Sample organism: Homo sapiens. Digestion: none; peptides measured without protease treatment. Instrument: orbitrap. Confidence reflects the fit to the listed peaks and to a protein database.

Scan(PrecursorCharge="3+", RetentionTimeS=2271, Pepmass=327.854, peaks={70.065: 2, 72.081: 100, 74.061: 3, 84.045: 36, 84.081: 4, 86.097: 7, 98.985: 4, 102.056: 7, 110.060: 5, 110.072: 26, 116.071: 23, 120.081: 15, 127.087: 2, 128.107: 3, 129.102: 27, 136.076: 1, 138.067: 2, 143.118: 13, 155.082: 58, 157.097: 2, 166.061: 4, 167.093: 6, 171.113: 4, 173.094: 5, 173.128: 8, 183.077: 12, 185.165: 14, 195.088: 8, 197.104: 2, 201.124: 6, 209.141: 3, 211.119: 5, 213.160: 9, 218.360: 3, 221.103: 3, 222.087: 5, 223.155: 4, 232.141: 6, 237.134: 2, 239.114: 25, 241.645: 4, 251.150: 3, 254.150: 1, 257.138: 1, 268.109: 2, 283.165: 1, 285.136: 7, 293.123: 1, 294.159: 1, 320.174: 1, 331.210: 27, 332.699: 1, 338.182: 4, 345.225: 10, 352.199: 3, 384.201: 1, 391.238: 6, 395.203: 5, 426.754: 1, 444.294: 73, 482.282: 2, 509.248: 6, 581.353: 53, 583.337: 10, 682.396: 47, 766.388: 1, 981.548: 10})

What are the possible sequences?
EAVTHIGRV
Reliability: near certain, 99%

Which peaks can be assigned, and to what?
Imm-V	72.081
Imm-T	74.061
Imm-E-H2O	84.045
Imm-L/I	86.097
a1	102.056
Imm-H	110.072
int AV-CO	143.118
int AV	171.113
a2	173.094
int VT-CO	173.128
b2-H2O	183.077
int VT	201.124
int TH-CO	211.119
int TH-H2O	221.103
int HI-CO	223.155
int TH	239.114
int HI	251.150
int VTH-H2O	320.174
y3	331.210
y6-H2O²⁺	332.699
int VTH	338.182
int THI	352.199
y7²⁺	391.238
y8²⁺	426.754
y4	444.294
y5	581.353
y6	682.396
precursor	981.548

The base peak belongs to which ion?
That's Imm-V at m/z 72.081, in other words the immonium ion of valine.

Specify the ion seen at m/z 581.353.
The ion y5 gives the peak at m/z 581.353; it corresponds to the last 5 residues (HIGRV), charge 1+.

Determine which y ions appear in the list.
y3, y4, y5, y6, y7 and y8.

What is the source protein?
Eukaryotic translation initiation factor 4E (EIF4E, P06730), residues 174 to 182.